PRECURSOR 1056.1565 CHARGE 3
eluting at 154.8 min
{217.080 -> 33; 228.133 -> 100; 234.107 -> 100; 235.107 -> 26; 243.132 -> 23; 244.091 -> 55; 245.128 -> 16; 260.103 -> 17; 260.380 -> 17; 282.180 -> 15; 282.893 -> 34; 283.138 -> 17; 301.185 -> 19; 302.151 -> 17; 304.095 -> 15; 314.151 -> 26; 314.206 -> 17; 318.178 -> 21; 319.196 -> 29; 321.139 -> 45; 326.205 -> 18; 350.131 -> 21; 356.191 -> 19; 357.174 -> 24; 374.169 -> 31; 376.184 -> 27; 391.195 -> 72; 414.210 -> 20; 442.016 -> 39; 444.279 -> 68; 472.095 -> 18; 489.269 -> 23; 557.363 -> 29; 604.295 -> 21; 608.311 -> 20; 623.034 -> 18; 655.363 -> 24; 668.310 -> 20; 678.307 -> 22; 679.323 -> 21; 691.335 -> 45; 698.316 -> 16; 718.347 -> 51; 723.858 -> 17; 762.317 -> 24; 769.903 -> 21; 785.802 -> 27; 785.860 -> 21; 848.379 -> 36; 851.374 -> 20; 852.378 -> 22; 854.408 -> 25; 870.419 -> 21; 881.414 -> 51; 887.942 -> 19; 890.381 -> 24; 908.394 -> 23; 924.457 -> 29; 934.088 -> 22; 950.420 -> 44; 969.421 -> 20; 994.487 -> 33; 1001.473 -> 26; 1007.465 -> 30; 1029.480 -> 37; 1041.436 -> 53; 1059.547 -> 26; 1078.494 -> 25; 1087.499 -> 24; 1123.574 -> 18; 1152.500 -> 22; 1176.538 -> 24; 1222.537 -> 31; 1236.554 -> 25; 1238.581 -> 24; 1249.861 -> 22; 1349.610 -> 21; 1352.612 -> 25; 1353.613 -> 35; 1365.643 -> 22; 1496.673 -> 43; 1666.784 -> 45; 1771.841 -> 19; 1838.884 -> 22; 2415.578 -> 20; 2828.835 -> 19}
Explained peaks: y2 +SQ = 234.107; y3 +S = 321.139; y6 +HIF = 718.347; y7 +Y = 881.414; y8 +L = 994.487; y11 +QDQ = 1365.643; y12 +M = 1496.673; y14 +GI = 1666.784; y17(2+) +TYA = 1001.473; b2 +NL = 228.133; b3 +Y = 391.195; b6 +ADT = 678.307; b8 +TE = 908.394; b9 +V = 1007.465; b10 +A = 1078.494; y2-NH3 = 217.080; y22-NH3(2+) = 1236.554; b3-NH3 = 374.169; b7-NH3 = 762.317; b8-H2O = 890.381; internal GIM = 302.151; internal YAD = 350.131; internal DQL = 357.174; internal LYH = 414.210
Proposed peptide: NLYADTTEVASTYAGIMQDQLYHIFSSQ, 99%
Modified residues: none; Theoretical neutral mass: 3165.4601 Da; Error: -3.9 ppm; Share of listed intensity explained: 37%; Source protein: Apolipoprotein C-II (apoc2, A0A671WIV1); Precursor neutral mass: 3165.448 Da; Order not fixed by the main ion series: N1-L2, A4-T6, T7-E8, T12-A14, G15-I16, Q18-Q20, H23-F25, S27-Q28

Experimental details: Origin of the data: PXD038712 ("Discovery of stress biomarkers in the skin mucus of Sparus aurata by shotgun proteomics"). Sample: Sparus aurata. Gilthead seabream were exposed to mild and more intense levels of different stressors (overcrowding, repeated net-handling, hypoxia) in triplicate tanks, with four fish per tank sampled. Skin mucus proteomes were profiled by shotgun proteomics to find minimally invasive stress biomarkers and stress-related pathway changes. Experimental condition: material: skin mucus; treatment: hypoxia. Proteins were cut into peptides with trypsin. Data acquired on Q Exactive.